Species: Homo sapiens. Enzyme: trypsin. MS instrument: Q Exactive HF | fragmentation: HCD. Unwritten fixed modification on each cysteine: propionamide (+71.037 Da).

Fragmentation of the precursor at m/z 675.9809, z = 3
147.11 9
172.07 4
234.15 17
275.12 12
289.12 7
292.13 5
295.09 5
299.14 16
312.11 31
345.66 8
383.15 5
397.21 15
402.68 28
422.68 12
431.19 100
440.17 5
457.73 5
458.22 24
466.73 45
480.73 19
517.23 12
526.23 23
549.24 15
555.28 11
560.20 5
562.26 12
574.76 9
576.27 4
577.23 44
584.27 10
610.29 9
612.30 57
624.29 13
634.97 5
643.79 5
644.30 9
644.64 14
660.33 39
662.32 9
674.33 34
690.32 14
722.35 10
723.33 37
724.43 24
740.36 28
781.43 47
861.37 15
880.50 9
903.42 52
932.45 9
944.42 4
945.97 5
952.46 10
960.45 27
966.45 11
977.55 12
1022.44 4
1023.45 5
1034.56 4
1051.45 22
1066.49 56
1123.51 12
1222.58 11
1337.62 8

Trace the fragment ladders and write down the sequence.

At charge 3+, a precursor m/z of 675.9809 gives a neutral mass of 2024.921 Da.

y series, C-terminal end first, starting from the mass of water plus a proton (19.018):
y1 147.11: +128.09 = K
y2 234.15: +87.04 = S
y3 397.21: +163.06 = Y
y5 555.28: +158.07 = a gap consistent with A + S, or G + T
y6 612.30: +57.02 = G
y7 740.36: +128.06 = Q
y8 903.42: +163.06 = Y
y9 1066.49: +163.07 = Y
y? 1222.58: +156.09 = a gap consistent with R, or G + V
MH+ exceeds the last y ion by 803.35, corresponding to residues left unassigned

Start at 1.007 (a proton) and follow the b series from the N-terminus:
b2 312.11: +311.10 = a gap consistent with C(+71.04) + H
b3 383.15: +71.04 = A
b4 440.17: +57.02 = G
b5 577.23: +137.06 = H
b6 690.32: +113.09 = L/I
b8 861.37: +171.05 = a gap consistent with G + N
b9 960.45: +99.08 = V
b10 1123.51: +163.06 = Y

Given the precursor mass, the b ion at 690.32 and the y ion at 1222.58 break bonds that are 114.04 apart: N
Given the precursor mass, the b ion at 861.37 and the y ion at 1222.58 break bonds that are 57.01 apart: G

Putting the steps together: <gap 311.10>AGHLNGVYYQG<gap 158.07>YSK. This is not a full sequence. Any L could be I.

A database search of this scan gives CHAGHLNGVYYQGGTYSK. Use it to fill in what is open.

311.10 Da is C[Propionamide]H, whose residues add up to 311.105.
158.07 Da is GT, whose residues add up to 158.069.
Whole peptide: calculated 2024.916 Da, measured 2024.921.

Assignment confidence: 99%
Labelled peaks:
- 147.11: y1
- 234.15: y2
- 397.21: y3
- 555.28: y5
- 612.30: y6
- 740.36: y7
- 903.42: y8
- 1066.49: y9
- 1222.58: y11
- 312.11: b2
- 383.15: b3
- 440.17: b4
- 577.23: b5
- 289.12: b5++
- 690.32: b6
- 345.66: b6++
- 402.68: b7++
- 861.37: b8
- 431.19: b8++
- 960.45: b9
- 480.73: b9++
- 1123.51: b10
- 562.26: b10++
- 643.79: b11++
- 722.35: y7-H2O
- 723.33: y7-NH3
- 574.76: y10-NH3++
- 422.68: b8-NH3++
- 549.24: a5
- 662.32: a6
- 932.45: a9
- 172.07: int. NG
- 292.13: int. YQ